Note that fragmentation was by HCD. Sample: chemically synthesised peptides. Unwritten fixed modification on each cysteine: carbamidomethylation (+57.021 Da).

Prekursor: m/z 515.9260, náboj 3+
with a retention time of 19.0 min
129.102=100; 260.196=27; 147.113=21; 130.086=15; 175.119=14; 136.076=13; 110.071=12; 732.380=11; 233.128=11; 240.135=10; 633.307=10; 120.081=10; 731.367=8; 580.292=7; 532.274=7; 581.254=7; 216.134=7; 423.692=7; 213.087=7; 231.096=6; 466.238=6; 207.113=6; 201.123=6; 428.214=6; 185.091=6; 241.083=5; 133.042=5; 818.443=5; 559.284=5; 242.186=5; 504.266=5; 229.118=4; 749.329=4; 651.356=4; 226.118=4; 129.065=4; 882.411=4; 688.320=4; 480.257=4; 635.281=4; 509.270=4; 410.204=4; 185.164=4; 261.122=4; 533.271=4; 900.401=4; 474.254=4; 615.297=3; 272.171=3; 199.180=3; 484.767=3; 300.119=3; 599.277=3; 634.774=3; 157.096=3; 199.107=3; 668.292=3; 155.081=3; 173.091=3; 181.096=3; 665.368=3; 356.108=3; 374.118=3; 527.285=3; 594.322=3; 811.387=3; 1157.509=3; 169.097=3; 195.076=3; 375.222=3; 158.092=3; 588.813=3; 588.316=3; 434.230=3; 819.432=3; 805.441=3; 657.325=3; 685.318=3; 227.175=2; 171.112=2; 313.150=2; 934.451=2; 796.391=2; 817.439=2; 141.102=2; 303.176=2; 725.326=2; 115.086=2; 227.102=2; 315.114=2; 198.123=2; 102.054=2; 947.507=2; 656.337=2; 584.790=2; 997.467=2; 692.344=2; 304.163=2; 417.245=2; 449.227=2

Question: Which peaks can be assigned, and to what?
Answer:
147.113  y1+
260.196  y2+
375.222  y3+
504.266  y4+
633.307  y5+
732.380  y6+
947.507  y8+
474.254  y8++
580.292  y10++
599.277  b5+
129.102  y1-H2O+
130.086  y1-NH3+
242.186  y2-H2O+
615.297  y5-H2O+
241.083  b2-H2O+
185.091  b3-H2O++
466.238  b4-H2O+
581.254  b5-H2O+
668.292  b6-H2O+
796.391  b7-H2O+
634.774  b11-H2O++
635.281  b11-NH3++
102.054  a1+
231.096  a2+
300.119  internal-PDS
356.108  internal-EED-H2O
374.118  internal-EED
428.214  internal-KPDS
527.285  internal-PDSKV

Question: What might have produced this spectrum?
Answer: EEKPDSKVEEDLK
Assignment confidence: very high, 99%

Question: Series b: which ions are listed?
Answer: b5.